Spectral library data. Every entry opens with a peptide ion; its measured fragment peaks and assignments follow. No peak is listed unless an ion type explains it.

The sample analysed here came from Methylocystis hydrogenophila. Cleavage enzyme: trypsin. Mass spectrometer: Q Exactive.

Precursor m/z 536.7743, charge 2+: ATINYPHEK
x 84.08; i 25; annotation K-NH3 immonium
x 86.10; i 100; annotation L/I immonium
x 110.07; i 16; annotation H immonium
x 129.10; i 34; annotation y1-H2O
x 130.09; i 10; annotation y1-NH3
x 145.10; i 24; annotation a2
x 147.11; i 21; annotation y1
x 173.09; i 21; annotation b2
x 235.12; i 9; annotation int PH
x 268.16; i 11; annotation b3-H2O
x 399.20; i 8; annotation b7^2
x 413.21; i 10; annotation y3
x 510.27; i 44; annotation y4
x 673.33; i 14; annotation y5
x 770.35; i 8; annotation y6-NH3
x 787.37; i 38; annotation y6
x 900.46; i 20; annotation y7
Confidence: 0.99

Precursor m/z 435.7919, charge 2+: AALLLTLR
x 86.10; i 100; annotation L/I immonium
x 115.09; i 24; annotation a2
x 143.08; i 23; annotation b2
x 157.13; i 6; annotation int AL-CO
x 175.12; i 10; annotation y1
x 185.13; i 5; annotation int AL
x 199.18; i 20; annotation int LL-CO
x 215.14; i 2; annotation int LT
x 227.18; i 11; annotation int LL
x 256.17; i 27; annotation b3
x 271.18; i 2; annotation y2-NH3
x 288.20; i 4; annotation y2
x 298.21; i 3; annotation int ALL
x 341.26; i 4; annotation a4
x 369.25; i 3; annotation b4
x 372.22; i 2; annotation y3-NH3
x 389.25; i 19; annotation y3
x 484.33; i 2; annotation y4-H2O
x 485.31; i 2; annotation y4-NH3
x 502.33; i 61; annotation y4
x 615.42; i 50; annotation y5
x 728.50; i 21; annotation y6
x 799.54; i 2; annotation y7
Confidence: 0.99

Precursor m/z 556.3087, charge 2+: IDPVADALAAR
x 86.10; i 79; annotation L/I immonium
x 169.13; i 68; annotation int PV-CO
x 175.12; i 17; annotation y1
x 197.13; i 42; annotation int PV
x 201.12; i 18; annotation a2
x 229.12; i 16; annotation b2
x 268.17; i 9; annotation int PVA
x 312.16; i 6; annotation int DPV
x 317.19; i 6; annotation y3
x 383.19; i 10; annotation int DPVA
x 430.28; i 7; annotation y4
x 442.25; i 71; annotation y9^2
x 501.31; i 21; annotation y5
x 616.34; i 26; annotation y6
x 687.38; i 100; annotation y7
x 786.45; i 28; annotation y8
x 883.50; i 36; annotation y9
x 998.52; i 7; annotation y10
Confidence: 0.99

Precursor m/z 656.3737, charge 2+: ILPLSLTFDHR
x 120.08; i 12; annotation F immonium
x 175.12; i 16; annotation y1
x 183.15; i 67; annotation int LP-CO
x 199.18; i 53; annotation a2
x 201.12; i 6; annotation int LS
x 211.14; i 35; annotation int LP
x 215.14; i 5; annotation int LT
x 227.18; i 23; annotation b2
x 280.17; i 7; annotation int PLS-H2O
x 298.18; i 22; annotation int PLS
x 312.18; i 89; annotation y2
x 324.23; i 6; annotation b3
x 411.26; i 6; annotation int LPLS
x 438.22; i 10; annotation y7^2
x 494.77; i 11; annotation y8^2
x 534.28; i 19; annotation y9-H2O^2
x 543.29; i 100; annotation y9^2
x 574.28; i 13; annotation y4
x 599.83; i 9; annotation y10^2
x 675.32; i 33; annotation y5
x 788.40; i 21; annotation y6
x 857.42; i 5; annotation y7-H2O
x 875.44; i 84; annotation y7
x 988.52; i 21; annotation y8
x 1085.57; i 80; annotation y9
Confidence: 0.85
Alternatives: IIPLSLTFDHR (prob. 0.15)